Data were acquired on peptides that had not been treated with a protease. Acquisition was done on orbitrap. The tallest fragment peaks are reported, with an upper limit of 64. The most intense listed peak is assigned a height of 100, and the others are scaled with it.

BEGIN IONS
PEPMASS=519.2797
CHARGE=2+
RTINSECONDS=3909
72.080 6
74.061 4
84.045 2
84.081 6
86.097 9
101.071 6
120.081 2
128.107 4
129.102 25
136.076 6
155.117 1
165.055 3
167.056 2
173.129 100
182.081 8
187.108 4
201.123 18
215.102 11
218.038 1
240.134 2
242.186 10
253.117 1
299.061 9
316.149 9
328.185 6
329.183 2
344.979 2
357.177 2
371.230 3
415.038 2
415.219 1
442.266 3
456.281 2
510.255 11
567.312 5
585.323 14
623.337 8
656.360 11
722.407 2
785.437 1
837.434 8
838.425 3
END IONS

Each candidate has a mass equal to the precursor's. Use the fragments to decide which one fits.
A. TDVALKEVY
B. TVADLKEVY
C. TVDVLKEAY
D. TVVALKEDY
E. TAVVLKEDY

Result: C, TVDVLKEAY. b and y ions matched in the spectrum: 3 for A, 3 for B, 10 for C, 4 for D and 2 for E.

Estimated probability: 99%
Peak assignments: V immonium at 72.080, a(1) at 74.061, E-H2O immonium at 84.045, K-NH3 immonium at 84.081, L/I immonium at 86.097, Y immonium at 136.076, a(2) at 173.129, y(1) at 182.081, int(VD-CO) at 187.108, b(2) at 201.123, int(VD) at 215.102, int(LK) at 242.186, y(2) at 253.117, b(3) at 316.149, int(DVL) at 328.185, int(KEA) at 329.183, int(LKE) at 371.230, b(4) at 415.219, int(LKEA) at 442.266, int(DVLK) at 456.281, y(4) at 510.255, y(5) at 623.337, y(6) at 722.407, b(7) at 785.437, y(7) at 837.434